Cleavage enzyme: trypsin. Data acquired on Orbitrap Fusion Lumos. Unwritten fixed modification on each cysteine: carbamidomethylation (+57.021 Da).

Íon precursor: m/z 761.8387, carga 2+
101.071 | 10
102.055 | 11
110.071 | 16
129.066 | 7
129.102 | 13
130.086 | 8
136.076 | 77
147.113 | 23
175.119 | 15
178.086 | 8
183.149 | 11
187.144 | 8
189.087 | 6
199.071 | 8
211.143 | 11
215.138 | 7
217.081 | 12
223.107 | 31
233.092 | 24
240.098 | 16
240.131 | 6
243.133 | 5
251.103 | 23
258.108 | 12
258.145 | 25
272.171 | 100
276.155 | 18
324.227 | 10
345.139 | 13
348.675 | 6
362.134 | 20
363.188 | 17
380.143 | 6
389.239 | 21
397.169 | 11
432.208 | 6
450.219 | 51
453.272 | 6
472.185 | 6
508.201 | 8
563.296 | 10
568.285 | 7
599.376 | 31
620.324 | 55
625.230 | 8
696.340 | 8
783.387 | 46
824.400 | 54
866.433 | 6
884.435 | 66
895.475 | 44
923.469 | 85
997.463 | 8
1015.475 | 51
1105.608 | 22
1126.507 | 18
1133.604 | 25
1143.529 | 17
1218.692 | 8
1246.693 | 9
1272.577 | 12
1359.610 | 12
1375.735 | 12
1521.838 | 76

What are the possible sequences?
  YSEQMTYGISSEK [confident]

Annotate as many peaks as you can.
147.113 is y1 +K | 276.155 is y2 +E | 363.188 is y3 +S | 450.219 is y4 +S | 620.324 is y6 +GI | 783.387 is y7 +Y | 884.435 is y8 +T | 1015.475 is y9 +M | 1143.529 is y10 +Q | 1272.577 is y11 +E | 1359.610 is y12 +S | 251.103 is b2 +YS | 380.143 is b3 +E | 508.201 is b4 +Q | 129.102 is y1-H2O | 130.086 is y1-NH3 | 258.145 is y2-H2O | 432.208 is y4-H2O | 997.463 is y9-H2O | 1126.507 is y10-NH3 | 233.092 is b2-H2O | 362.134 is b3-H2O | 223.107 is a2 | 189.087 is internal SE-CO | 199.071 is internal SE-H2O | 217.081 is internal SE | 240.098 is internal EQ-H2O | 258.108 is internal EQ | 345.139 is internal SEQ | 101.071 is immonium Q | 102.055 is immonium E | 136.076 is immonium Y

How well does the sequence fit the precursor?
The mass error is -1.9 ppm, as the calculated m/z is 761.8401.

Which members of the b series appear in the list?
b2, b3 and b4.

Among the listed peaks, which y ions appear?
y1, y2, y3, y4, y6, y7, y8, y9, y10, y11 and y12.